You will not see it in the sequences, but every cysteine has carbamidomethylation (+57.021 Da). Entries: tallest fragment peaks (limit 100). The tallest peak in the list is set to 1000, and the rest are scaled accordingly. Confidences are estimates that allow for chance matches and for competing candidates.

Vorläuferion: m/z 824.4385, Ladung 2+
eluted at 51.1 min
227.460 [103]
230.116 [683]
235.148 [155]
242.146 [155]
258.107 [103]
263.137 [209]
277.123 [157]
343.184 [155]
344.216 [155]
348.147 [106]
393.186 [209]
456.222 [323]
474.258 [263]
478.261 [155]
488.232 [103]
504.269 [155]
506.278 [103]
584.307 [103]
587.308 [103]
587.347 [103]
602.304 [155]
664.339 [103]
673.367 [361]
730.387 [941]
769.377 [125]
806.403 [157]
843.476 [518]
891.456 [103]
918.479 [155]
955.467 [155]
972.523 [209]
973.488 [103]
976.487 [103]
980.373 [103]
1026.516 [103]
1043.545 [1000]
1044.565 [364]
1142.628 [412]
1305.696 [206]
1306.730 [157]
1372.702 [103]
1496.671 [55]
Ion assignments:
y6: 673.37
y7: 730.39
y8: 843.48
y9: 972.52
y10: 1043.55
y11: 1142.63
y12: 1305.70
b3: 230.12
y10-NH3: 1026.52
int QQAQ: 456.22
Best candidate: TGALYVAEIGAQQAQK (confidence 99%)
Formula: C72H118N20O24
Precursor error: -0.2 ppm
Intensity explained: 51%
Cleavages seen: 8 of 15
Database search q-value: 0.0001
Protein: NHL repeat-containing protein 3 (GSONMT00076323001, A0A060WQL6)
Precursor neutral mass: 1646.862 Da
Residues whose order the peaks leave open: T1-A3, A11-K16

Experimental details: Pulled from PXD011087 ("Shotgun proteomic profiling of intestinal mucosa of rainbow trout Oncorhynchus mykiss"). The sample under study is from Oncorhynchus mykiss. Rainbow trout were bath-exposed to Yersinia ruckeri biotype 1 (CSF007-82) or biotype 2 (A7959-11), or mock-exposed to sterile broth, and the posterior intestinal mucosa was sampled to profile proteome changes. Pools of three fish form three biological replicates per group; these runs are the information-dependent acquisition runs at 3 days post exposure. Posterior intestinal mucosa scraped, pooled from 3 fish, lysed in urea/thiourea/CHAPS buffer, FASP digestion with trypsin/Lys-C, iRT peptides spiked; microflow C18 LC on TripleTOF 5600+, information-dependent acquisition (Top-40) for library, SWATH for quantification. The sample: material: posterior intestinal mucosa; treatment: Yersinia ruckeri biotype 1 (CSF007-82) bath exposure; time: 3 days post exposure; extract: FASP tryptic digest. The proteins were cleaved with trypsin. Acquisition instrument: TripleTOF 5600.